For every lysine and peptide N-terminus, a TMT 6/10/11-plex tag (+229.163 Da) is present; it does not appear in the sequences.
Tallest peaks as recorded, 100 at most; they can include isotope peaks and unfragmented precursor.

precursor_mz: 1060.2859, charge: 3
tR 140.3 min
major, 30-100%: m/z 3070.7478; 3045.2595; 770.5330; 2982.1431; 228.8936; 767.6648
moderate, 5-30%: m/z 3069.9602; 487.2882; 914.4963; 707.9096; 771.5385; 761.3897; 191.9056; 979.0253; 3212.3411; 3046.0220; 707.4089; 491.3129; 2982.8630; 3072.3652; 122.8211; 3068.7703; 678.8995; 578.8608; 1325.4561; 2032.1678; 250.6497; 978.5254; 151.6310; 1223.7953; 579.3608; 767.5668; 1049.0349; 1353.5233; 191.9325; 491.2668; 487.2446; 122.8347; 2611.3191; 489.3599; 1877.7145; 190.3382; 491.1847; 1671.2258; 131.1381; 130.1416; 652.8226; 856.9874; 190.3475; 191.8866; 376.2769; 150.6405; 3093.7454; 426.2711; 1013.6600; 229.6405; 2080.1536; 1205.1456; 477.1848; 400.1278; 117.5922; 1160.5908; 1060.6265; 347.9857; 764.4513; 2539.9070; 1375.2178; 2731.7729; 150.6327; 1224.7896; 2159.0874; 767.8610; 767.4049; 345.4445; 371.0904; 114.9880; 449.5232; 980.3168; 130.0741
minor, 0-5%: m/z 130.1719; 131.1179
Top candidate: KQAAAIDEAGIADDQPLSGVPIAIK, probability 0.90
Chemical formula: C133[13C]12H243N32[15N]3O43
Monoisotopic mass: 3177.8218 Da
Precursor error: +4.4 ppm
Explained intensity: 24%
Backbone bonds with an ion: 10 of 24
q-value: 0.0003
Organism: Lacticaseibacillus rhamnosus
Order taken from the database: K1-D7, E8-A9, I11-D13, P16-L17, S18-V20, P21-A23
Annotated peaks: reporter ion at 130.1416; reporter ion at 131.1381; y1 at 376.2769; y2 at 489.3599; b7^2 at 578.8608; b7^2 iso1 at 579.3608; b9^2 at 678.8995; b10^2 at 707.4089; b10^2 iso1 at 707.9096; y5 at 770.5330; y5 iso1 at 771.5385; b13^2 at 856.9874; b14^2 at 914.4963; b15^2 at 978.5254; b15^2 iso1 at 979.0253; y8 at 1013.6600; b20^2 at 1205.1456; y10 at 1223.7953; y10 iso1 at 1224.7896

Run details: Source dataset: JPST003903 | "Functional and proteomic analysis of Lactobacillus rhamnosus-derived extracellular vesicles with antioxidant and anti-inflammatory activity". The biological source of the sample is Lacticaseibacillus rhamnosus. The study compares the proteomes of naturally secreted extracellular vesicles (EVs) and artificially generated cell-derived vesicles (CDVs) from a water kefir isolate of Lactobacillus rhamnosus. The vesicle types were also compared in antioxidant and anti-inflammatory cell assays. Six samples were TMT 6-plex labelled and pooled into one LC-MS/MS run. Recorded for this sample: strain: BS-Pro-8 (KCTC 15876BP); material: bacterial vesicles (extracellular vesicles and cell-derived vesicles, pooled); method: TMT 6-plex, nano-LC C18, Orbitrap Exploris 480; tmt channels: extracellular vesicles and cell-derived vesicles. The proteins were cleaved with trypsin. Fragmentation technique: HCD.